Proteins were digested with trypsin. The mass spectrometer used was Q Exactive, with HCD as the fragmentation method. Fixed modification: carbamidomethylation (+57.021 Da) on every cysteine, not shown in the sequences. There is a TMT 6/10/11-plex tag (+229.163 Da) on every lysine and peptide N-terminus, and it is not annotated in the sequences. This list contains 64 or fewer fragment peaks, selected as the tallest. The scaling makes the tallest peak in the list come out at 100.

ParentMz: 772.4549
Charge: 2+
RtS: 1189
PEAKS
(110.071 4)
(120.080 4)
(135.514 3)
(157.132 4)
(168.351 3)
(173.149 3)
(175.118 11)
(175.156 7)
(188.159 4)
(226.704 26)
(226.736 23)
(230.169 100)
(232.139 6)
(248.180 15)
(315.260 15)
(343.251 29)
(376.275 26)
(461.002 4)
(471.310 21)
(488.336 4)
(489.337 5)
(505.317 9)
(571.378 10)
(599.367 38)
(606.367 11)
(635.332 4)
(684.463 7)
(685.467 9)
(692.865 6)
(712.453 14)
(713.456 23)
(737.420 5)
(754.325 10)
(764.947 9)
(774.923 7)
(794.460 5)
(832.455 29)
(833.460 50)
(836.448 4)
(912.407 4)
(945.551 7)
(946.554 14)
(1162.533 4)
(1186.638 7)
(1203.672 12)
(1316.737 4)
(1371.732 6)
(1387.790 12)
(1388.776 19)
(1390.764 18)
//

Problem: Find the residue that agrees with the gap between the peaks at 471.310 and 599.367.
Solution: Observed 128.057, residue mass 128.059, matched to glutamine (Q).

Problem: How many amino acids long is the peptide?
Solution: 9 residues in total.

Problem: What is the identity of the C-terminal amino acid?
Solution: That is lysine (K).

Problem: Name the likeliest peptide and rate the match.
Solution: {"LQQLPETEK": 0.99}

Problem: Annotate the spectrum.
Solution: 376.275 = y(1) +K | 505.317 = y(2) +E | 606.367 = y(3) +T | 832.455 = y(5) +PE | 945.551 = y(6) +L | 343.251 = b(1) +L | 471.310 = b(2) +Q | 599.367 = b(3) +Q | 712.453 = b(4) +L | 315.260 = a(1) | 571.378 = a(3) | 684.463 = a(4) | 230.169 = cleaved tag

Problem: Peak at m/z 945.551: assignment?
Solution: The peak at m/z 945.551 belongs to y(6), i.e. the last 6 residues (LPETEK), charge 1+.

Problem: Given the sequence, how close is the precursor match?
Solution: A theoretical m/z of 772.4584 puts the error at -4.6 ppm.

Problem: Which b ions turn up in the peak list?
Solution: b1, b2, b3 and b4.